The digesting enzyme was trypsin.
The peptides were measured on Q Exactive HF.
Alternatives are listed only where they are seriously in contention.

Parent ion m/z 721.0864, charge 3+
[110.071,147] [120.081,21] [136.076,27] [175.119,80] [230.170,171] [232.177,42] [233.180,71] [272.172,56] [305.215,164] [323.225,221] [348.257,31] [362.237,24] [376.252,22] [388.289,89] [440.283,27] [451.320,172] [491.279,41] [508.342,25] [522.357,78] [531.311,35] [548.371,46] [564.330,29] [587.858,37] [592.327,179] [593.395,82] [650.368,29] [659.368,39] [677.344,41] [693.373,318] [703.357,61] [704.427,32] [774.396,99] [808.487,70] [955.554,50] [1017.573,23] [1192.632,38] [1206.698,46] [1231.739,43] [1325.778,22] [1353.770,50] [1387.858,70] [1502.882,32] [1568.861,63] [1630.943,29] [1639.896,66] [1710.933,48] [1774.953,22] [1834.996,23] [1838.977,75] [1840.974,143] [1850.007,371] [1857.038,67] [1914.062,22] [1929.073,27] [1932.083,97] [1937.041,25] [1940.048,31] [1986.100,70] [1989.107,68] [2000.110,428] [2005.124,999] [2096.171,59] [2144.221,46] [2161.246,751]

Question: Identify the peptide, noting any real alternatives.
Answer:
1. (+304.21)-PEQDK(+304.21)FSQAAK(+304.21) (0.99)

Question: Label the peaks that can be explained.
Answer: 2161.246: parent+, 451.320: y1+, 305.215: cleaved tag, 774.396: b4+, 593.395: y3+, 522.357: y2+, 808.487: y5+, 1387.858: y7+, 1639.896: b9+, 1568.861: b8+, 1353.770: b6+, 955.554: y6+, 1710.933: b10+, 1206.698: b5+, 659.368: b3+, 531.311: b2+, 1502.882: y8+, 704.427: y4-NH3+, 1630.943: y9+, 1325.778: a6+, 120.081: imm F

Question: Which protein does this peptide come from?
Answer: Dynactin subunit 2 (Dctn2, Q6AYH5), residues 214 to 224.